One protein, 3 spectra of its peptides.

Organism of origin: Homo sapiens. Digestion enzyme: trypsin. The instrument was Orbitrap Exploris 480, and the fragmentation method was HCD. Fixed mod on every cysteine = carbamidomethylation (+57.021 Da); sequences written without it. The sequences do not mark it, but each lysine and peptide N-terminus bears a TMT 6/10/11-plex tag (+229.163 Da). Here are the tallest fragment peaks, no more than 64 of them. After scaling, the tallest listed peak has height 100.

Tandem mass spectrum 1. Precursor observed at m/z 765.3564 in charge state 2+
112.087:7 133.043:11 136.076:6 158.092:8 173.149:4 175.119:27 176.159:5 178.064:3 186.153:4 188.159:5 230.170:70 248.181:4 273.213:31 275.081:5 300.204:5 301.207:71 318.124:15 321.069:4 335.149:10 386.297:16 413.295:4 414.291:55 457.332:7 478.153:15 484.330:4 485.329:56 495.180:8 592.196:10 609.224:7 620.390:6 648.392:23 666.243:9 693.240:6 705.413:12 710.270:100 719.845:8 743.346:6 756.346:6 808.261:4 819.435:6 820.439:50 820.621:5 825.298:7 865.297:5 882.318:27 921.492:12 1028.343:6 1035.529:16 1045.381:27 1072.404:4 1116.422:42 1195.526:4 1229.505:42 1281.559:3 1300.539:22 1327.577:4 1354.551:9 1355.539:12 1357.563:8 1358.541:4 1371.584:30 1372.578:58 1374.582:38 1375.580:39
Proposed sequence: ALAYGDTNCCR
Probability correct: 0.99
Peaks accounted for: Imm-R-NH3 (112.087), Imm-C(cam) (133.043), Imm-Y (136.076), y1-NH3 (158.092), y1 (175.119), intact tag (230.170), a1 (273.213), internal NC (275.081), b1 (301.207), y2-NH3 (318.124), internal CC (321.069), y2 (335.149), a2 (386.297), b2 (414.291), a3 (457.332), y3-NH3 (478.153), b3 (485.329), y3 (495.180), y4-NH3 (592.196), y4 (609.224), b4 (648.392), y5-NH3 (693.240), b5 (705.413), y5 (710.270), prec-H2O(2+) (756.346), b6 (820.439), y6 (825.298), y7-NH3 (865.297), y7 (882.318), b7 (921.492), b8 (1035.529), y8 (1045.381), y9 (1116.422), y10 (1229.505)

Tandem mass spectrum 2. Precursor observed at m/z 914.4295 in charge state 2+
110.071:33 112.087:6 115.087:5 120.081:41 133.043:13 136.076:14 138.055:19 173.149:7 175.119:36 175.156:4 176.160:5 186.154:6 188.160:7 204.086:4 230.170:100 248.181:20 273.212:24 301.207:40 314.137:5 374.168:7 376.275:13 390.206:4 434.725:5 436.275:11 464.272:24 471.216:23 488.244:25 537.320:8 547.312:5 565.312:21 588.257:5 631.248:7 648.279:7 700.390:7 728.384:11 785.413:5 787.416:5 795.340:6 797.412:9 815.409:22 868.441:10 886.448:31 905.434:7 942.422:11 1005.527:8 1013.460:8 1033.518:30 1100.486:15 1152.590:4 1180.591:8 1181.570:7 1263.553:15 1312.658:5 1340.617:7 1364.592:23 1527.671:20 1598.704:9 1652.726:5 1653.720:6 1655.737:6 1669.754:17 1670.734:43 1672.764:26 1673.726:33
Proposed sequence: AYTYSAFFCPSER
Probability correct: 0.99
Peaks accounted for: Imm-R-NH3 (112.087), Imm-F (120.081), Imm-C(cam) (133.043), Imm-Y (136.076), y1 (175.119), intact tag (230.170), a1 (273.212), b1 (301.207), internal PSE (314.137), y3-NH3 (374.168), a2 (436.275), b2 (464.272), y4-NH3 (471.216), y4 (488.244), a3 (537.320), b3-H2O (547.312), b3 (565.312), y5-NH3 (631.248), y5 (648.279), a4 (700.390), b4 (728.384), a5 (787.416), y6 (795.340), b5-H2O (797.412), b5 (815.409), b6-H2O (868.441), b6 (886.448), prec-H2O(2+) (905.434), y7 (942.422), a7 (1005.527), y8 (1013.460), b7 (1033.518), y9 (1100.486), a8 (1152.590), b8 (1180.591), y10 (1263.553), b9 (1340.617), y11 (1364.592), y12 (1527.671), b12 (1653.720)

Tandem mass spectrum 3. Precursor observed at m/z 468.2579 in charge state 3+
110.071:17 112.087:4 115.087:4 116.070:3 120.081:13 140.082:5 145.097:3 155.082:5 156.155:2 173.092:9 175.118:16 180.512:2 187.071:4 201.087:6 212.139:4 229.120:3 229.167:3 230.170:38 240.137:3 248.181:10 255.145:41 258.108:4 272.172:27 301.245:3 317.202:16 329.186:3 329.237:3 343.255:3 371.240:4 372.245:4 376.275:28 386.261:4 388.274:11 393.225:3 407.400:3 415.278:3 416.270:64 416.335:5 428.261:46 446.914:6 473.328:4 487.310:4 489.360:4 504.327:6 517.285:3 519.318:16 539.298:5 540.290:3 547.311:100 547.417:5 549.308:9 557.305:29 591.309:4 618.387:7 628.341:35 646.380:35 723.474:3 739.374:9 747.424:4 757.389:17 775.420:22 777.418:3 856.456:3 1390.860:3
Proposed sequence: SVMVEAEGVPR
Probability correct: 0.99
Peaks accounted for: Imm-R-NH3 (112.087), internal EA-CO (173.092), y1 (175.118), internal EG (187.071), internal EA (201.087), internal VE (229.120), intact tag (230.170), y2-NH3 (255.145), internal AEG (258.108), y2 (272.172), b1 (317.202), y3 (371.240), a2 (388.274), b2 (416.270), y4 (428.261), a3 (519.318), y5-H2O (539.298), b3 (547.311), y5 (557.305), a4 (618.387), y6 (628.341), b4 (646.380), y7-H2O (739.374), a5 (747.424), y7 (757.389), b5 (775.420), y8 (856.456)

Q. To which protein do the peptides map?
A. C3 and PZP-like alpha-2-macroglobulin domain-containing protein 8 (CPAMD8, Q8IZJ3).